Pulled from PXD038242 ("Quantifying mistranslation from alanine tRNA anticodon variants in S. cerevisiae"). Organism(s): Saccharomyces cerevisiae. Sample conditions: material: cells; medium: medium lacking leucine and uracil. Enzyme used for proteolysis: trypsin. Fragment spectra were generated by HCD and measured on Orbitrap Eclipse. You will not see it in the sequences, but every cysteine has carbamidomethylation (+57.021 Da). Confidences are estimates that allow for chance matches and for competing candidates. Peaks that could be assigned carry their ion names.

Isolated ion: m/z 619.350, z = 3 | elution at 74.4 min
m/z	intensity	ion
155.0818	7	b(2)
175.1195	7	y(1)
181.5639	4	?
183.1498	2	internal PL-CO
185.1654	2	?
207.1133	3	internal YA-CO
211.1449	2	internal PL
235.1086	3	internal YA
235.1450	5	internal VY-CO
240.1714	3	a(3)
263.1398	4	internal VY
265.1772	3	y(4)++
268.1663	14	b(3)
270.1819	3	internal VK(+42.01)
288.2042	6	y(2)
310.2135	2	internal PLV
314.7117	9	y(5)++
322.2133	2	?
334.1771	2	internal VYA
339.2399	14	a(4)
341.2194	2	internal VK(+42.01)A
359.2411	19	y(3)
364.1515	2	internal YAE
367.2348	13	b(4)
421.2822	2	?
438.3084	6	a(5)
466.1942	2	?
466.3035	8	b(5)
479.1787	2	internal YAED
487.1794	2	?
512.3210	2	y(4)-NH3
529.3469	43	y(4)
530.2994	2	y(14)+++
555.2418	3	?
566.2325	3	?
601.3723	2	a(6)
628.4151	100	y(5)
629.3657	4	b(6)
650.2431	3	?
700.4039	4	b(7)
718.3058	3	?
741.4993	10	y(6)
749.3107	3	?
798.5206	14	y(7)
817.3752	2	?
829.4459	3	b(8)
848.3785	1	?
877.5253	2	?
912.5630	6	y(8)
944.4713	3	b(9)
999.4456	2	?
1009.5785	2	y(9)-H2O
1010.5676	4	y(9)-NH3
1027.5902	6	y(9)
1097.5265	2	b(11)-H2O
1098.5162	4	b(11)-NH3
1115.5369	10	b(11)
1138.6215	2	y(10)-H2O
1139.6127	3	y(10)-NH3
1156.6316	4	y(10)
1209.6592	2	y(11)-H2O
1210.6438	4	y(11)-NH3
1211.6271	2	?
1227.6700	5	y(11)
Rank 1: GPLVVYAEDNGIVK(+42.01)ALR (confidence 0.99)
PTMs: acetylation on K14 | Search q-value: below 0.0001 | Neutral mass: 1855.028 Da